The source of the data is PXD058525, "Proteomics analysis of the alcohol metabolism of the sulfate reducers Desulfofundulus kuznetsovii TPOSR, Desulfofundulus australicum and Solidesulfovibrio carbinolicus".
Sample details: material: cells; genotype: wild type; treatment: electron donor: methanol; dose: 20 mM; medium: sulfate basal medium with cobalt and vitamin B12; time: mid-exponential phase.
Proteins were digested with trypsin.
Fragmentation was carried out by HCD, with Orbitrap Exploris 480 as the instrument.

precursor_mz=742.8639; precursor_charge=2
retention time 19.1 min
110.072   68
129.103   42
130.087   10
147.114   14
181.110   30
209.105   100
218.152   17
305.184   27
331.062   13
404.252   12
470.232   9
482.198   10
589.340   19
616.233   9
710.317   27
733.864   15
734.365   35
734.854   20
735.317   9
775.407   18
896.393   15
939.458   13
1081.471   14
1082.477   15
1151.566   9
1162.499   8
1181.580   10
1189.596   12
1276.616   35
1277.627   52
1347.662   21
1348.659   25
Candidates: {"HASGEEVWGQVSAK": "99%"}
Theoretical neutral mass: 1483.7056 Da; Mass error: +5.2 ppm; Share of listed intensity explained: 81%; From protein: Sensory/regulatory protein RpfC (C3Y92_08115, A0A4P6HJY6); Position in protein: 220-233; Neutral mass: 1483.713 Da
Explained peaks: {"147.114": "y1", "218.152": "y2", "305.184": "y3", "404.252": "y4", "589.340": "y6", "775.407": "y7", "1189.596": "y11", "1276.616": "y12", "1347.662": "y13", "209.105": "b2", "482.198": "b5", "710.317": "b7", "896.393": "b8", "1081.471": "b10", "129.103": "y1-H2O", "130.087": "y1-NH3", "181.110": "a2", "733.864": "precursor-H2O++", "110.072": "imm H", "1082.477": "b10 iso1", "1277.627": "y12 iso1", "1348.659": "y13 iso1"}